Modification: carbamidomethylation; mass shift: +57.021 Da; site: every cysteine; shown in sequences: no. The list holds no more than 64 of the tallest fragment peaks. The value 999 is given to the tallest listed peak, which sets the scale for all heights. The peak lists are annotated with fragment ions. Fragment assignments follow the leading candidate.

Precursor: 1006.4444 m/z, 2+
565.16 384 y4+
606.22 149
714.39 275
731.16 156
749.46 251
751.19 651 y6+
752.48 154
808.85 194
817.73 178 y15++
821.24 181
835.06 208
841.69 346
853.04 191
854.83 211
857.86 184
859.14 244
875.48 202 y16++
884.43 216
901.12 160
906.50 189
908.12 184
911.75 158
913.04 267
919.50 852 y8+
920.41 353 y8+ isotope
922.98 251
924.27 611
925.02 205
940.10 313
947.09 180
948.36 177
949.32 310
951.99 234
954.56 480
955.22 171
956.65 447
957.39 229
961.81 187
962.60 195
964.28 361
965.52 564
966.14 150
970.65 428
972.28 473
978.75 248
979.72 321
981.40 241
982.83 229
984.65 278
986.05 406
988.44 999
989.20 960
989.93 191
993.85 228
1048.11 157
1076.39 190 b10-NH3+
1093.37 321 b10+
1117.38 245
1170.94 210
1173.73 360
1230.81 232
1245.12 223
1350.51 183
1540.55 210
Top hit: FDDPSGNCLSPAGEYNLR (0.90)
Modified residues: only the fixed ones
Molecular formula: C85H126N24O31S
Mass error: +0.0 ppm
Intensity explained: 17%
Cleavages seen: 5 of 17
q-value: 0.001
Observed mass: 2010.874 Da
Order taken from the database: F1-D2, P4-S10, P11-A12, G13-E14, Y15-R18

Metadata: Digested with trypsin. Fragmentation: CID. Fragment tolerance: 0.5 m/z.